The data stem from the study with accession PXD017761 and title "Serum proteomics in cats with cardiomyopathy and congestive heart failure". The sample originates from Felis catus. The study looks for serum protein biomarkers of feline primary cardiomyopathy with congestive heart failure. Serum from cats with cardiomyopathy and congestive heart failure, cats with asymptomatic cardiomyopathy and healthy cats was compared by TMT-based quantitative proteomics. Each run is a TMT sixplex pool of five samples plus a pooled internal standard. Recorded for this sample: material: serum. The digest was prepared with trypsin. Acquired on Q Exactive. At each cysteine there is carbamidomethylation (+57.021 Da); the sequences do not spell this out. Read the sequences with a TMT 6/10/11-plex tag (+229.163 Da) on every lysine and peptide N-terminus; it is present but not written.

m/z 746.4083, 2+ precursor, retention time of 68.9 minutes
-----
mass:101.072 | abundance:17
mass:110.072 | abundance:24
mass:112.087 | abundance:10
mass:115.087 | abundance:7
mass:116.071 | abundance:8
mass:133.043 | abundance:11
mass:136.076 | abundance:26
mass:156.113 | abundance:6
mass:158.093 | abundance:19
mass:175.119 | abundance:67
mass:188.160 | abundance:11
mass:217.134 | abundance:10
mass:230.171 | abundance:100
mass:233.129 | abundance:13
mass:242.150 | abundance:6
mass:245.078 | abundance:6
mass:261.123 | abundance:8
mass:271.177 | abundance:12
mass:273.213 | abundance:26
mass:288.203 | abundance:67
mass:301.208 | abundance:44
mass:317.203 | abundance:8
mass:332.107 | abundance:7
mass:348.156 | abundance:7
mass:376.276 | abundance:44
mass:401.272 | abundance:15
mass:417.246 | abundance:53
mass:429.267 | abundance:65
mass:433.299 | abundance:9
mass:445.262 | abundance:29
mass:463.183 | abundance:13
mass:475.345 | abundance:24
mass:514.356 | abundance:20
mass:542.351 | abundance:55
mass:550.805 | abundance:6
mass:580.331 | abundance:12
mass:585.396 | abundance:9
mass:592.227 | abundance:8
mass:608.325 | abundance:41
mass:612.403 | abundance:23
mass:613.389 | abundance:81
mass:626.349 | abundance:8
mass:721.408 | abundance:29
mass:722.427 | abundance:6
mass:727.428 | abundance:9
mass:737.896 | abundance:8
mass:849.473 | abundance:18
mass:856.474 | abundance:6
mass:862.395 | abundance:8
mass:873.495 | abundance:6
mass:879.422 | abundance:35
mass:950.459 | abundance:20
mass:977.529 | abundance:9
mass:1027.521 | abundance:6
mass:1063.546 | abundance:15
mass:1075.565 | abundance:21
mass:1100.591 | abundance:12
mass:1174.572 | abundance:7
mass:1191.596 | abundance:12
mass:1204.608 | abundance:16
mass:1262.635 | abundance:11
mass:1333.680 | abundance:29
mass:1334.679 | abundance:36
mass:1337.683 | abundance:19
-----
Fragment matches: 230.171 (cleaved tag) | 613.389 (b4) | 288.203 (y2) | 175.119 (y1) | 429.267 (b2) | 542.351 (b3) | 417.246 (y3) | 301.208 (b1) | 879.422 (y7) | 136.076 (immonium Y) | 273.213 (a1) | 1075.565 (b8) | 950.459 (y8) | 514.356 (a3) | 158.093 (y1-NH3) | 101.072 (immonium Q) | 1204.608 (b9) | 401.272 (a2) | 1063.546 (y9) | 233.129 (internal-PY-CO) | 463.183 (internal-PYSD) | 271.177 (y2-NH3) | 1191.596 (y10) | 112.087 (immonium R-NH3) | 585.396 (a4) | 737.896 (parent-NH3²⁺) | 592.227 (internal-PYSDE) | 862.395 (y7-NH3) | 261.123 (internal-PY) | 1174.572 (y10-NH3) | 348.156 (internal-PYS) | 332.107 (internal-SDE) | 856.474 (b6-NH3) | 245.078 (internal-DE) | 242.150 (internal-QL)
Possible peptides:
#1 AQLAPYSDELR (very high)
Mods: only the fixed ones
Theoretical neutral mass: 1490.7932 Da
Bond coverage: 7 of 10
Species: Felis catus
Order taken from the database: P5-D8